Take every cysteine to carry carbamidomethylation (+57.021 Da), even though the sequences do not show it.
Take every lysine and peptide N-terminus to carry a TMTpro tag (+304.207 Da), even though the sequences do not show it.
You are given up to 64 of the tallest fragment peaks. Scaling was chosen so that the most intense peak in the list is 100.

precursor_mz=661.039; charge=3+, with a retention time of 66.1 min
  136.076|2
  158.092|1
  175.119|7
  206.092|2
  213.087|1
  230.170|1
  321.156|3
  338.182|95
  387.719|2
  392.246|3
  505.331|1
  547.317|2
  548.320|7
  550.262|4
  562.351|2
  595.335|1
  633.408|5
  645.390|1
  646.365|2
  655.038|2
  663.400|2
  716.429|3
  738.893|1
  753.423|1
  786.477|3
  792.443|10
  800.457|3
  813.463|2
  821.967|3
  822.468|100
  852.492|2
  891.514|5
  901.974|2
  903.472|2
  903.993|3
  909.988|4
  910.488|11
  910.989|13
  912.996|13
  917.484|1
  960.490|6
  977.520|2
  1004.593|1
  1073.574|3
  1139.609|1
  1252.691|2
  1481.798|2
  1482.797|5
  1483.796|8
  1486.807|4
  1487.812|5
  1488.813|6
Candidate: SIGTEVIGTLRPDYR
Probability correct: 99%
Other contenders: n/a
Modifications: only the fixed ones | Elemental formula: C81[13C]7H146N22[15N]2O27 | Calculated monoisotopic mass: 1980.0965 Da | Matched intensity: 71% | Bond coverage: 10 of 14 | Species: Mus musculus | Precursor neutral mass: 1980.095 Da | Specificity: one end was not made by the enzyme
Peak assignments:
- Y immonium, 136.076
- y1-NH3, 158.092
- y1, 175.119
- PD internal, 213.087
- y2-NH3, 321.156
- y2, 338.182
- b1, 392.246
- b2, 505.331
- y4, 550.262
- b3, 562.351
- y10^2, 595.335
- b4-H2O, 645.390
- parent-H2O^3, 655.038
- b4, 663.400
- b11^2, 716.429
- y13^2, 738.893
- b5, 792.443
- b13-H2O^2, 813.463
- b13^2, 822.468
- b6, 891.514
- y7-NH3, 903.472
- b14^2, 903.993
- y8-NH3, 960.490
- y8, 977.520
- b7, 1004.593
- y9-NH3, 1073.574

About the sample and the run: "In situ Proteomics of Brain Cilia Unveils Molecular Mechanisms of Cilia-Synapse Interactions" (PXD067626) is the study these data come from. Organism of origin: Mus musculus. Sample details: extract: streptavidin-enriched biotinylated proteins; fraction: fraction 7. Enzyme: trypsin. Tandem mass spectra were obtained by HCD.